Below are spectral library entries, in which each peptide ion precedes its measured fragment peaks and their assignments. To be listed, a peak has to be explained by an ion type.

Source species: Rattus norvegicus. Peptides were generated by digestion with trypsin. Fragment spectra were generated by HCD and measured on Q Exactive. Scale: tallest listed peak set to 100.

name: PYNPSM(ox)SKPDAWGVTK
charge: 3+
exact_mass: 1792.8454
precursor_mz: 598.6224
| Mass | int | assignment |
| :--- | :--- | :--- |
| 147.11 | 81 | y1 |
| 159.09 | 8 | immonium W |
| 185.09 | 7 | internal PS |
| 198.12 | 5 | internal SK-18 |
| 212.10 | 7 | internal NP |
| 213.09 | 6 | internal PD |
| 216.13 | 11 | internal SK |
| 230.15 | 7 | y2-18 |
| 233.13 | 100 | a2 |
| 235.07 | 5 | internal SM(ox) |
| 248.16 | 31 | y2 |
| 261.12 | 50 | b2 |
| 278.11 | 12 | internal YN |
| 375.17 | 30 | b3 |
| 404.25 | 16 | y4 |
| 527.23 | 5 | internal PDAWG |
| 547.25 | 10 | internal PSM(ox)SK |
| 590.33 | 6 | y5 |
| 626.29 | 7 | internal PDAWGV |
| 661.37 | 12 | y6 |
| 710.35 | 12 | y13(2+) |
| 776.39 | 5 | y7 |
| 873.45 | 63 | y8 |
| 1088.57 | 9 | y10 |
Chance of being right: 95%
Close rivals: PYNP(ox)SMSKPDAWGVTK 5%

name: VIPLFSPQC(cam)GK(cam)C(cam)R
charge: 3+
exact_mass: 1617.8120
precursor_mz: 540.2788
| Mass | int | assignment |
| :--- | :--- | :--- |
| 175.12 | 26 | y1 |
| 183.15 | 100 | internal IP-28 |
| 185.09 | 5 | internal SP |
| 185.17 | 65 | a2 |
| 207.11 | 14 | internal FS-28 |
| 211.14 | 62 | internal IP |
| 213.16 | 18 | b2 |
| 226.12 | 18 | internal PQ |
| 233.16 | 10 | internal LF-28 |
| 235.11 | 10 | internal FS |
| 261.16 | 12 | internal LF |
| 335.15 | 8 | y2 |
| 358.21 | 14 | internal PLF |
| 424.68 | 7 | y6-17(2+) |
| 445.25 | 18 | internal PLFS |
| 469.56 | 5 | y11(3+) |
| 481.72 | 42 | y7(2+) |
| 520.27 | 5 | y3 |
| 525.23 | 19 | y8(2+) |
| 577.29 | 17 | y4 |
| 598.77 | 12 | y9(2+) |
| 655.31 | 6 | y10(2+) |
| 703.84 | 7 | y11(2+) |
| 704.34 | 9 | y11(2+) isotope |
| 737.32 | 35 | y5 |
| 848.35 | 6 | y6-17 |
| 865.38 | 13 | y6 |
| 962.43 | 57 | y7 |
| 1049.46 | 30 | y8 |
| 1196.53 | 22 | y9 |
Chance of being right: 90%

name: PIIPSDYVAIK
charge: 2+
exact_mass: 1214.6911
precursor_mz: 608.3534
| Mass | int | assignment |
| :--- | :--- | :--- |
| 147.11 | 7 | y1 |
| 183.15 | 93 | a2 |
| 211.14 | 100 | b2 |
| 260.20 | 4 | y2 |
| 300.12 | 8 | internal PSD |
| 324.23 | 11 | b3 |
| 331.23 | 8 | y3 |
| 398.22 | 3 | y7(2+) |
| 430.30 | 4 | y4 |
| 446.74 | 4 | y8(2+) |
| 449.20 | 2 | internal DYVA |
| 463.18 | 9 | internal PSDY |
| 562.25 | 10 | internal PSDYV |
| 593.36 | 5 | y5 |
| 633.29 | 20 | internal PSDYVA |
| 795.42 | 4 | y7 |
| 892.48 | 51 | y8 |
| 1005.56 | 15 | y9 |
| 1118.64 | 2 | y10 |
Chance of being right: 99%